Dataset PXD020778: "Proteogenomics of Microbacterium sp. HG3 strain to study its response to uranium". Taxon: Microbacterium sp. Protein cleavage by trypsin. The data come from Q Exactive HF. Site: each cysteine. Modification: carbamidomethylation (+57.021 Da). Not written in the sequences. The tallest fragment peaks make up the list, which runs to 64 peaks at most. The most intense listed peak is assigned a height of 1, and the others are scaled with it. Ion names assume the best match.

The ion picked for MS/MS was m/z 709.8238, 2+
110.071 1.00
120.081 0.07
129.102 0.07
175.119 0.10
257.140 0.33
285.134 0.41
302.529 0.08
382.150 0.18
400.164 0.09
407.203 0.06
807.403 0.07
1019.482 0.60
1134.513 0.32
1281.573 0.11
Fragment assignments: y1 = 175.12 | y3 = 407.20 | y7 = 807.40 | y9 = 1019.48 | y10 = 1134.51 | y11 = 1281.57 | b2 = 285.13 | b3 = 400.16 | b3-H2O = 382.15 | a2 = 257.14 | H immonium = 110.07 | F immonium = 120.08
Top candidate: HFDPDSLAETMR
Estimated confidence: 0.99
Mods: none
Chemical formula: C60H91N17O21S
Explained intensity: 96%
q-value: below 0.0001
Order not fixed by the main ion series: P4-D5, S6-E9, T10-M11